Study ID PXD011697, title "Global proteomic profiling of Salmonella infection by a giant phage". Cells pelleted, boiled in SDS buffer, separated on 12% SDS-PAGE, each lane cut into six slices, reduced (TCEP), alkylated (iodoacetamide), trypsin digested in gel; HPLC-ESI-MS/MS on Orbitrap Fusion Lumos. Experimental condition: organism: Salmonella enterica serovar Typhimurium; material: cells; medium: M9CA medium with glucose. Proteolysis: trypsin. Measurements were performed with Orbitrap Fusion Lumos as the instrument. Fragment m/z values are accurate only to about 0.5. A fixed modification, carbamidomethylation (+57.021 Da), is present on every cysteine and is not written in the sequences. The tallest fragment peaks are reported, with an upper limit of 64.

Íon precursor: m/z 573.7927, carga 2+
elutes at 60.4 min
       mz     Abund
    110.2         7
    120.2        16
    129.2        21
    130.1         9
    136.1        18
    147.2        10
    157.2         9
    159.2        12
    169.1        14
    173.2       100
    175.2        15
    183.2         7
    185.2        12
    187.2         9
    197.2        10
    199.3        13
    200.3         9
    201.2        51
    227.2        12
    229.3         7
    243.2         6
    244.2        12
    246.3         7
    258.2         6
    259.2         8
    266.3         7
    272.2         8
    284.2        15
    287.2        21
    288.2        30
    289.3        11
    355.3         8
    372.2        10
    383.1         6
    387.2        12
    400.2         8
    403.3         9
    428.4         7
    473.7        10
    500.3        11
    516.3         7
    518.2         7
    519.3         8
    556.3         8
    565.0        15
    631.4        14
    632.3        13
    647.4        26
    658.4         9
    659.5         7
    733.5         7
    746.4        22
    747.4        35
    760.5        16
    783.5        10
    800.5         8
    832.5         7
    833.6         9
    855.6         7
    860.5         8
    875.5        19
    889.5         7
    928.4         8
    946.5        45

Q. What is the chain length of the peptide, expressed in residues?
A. The peptide has 10 residues.

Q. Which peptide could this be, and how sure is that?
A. SLADIFSEHK, 99%

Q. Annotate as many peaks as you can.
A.
110.2: imm H
120.2: imm F
129.2: y1-H2O
147.2: y1
173.2: a2
183.2: b2-H2O
201.2: b2
244.2: a3
266.3: y2-H2O
272.2: b3
284.2: y2
387.2: b4
500.3: y4 or b5
565.0: prec-H2O^2
647.4: y5 or b6
760.5: y6
875.5: y7
928.4: y8-H2O
946.5: y8

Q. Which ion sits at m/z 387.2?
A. The annotation at m/z 387.2 is b4, which stands for the first 4 residues (SLAD), charge 1+.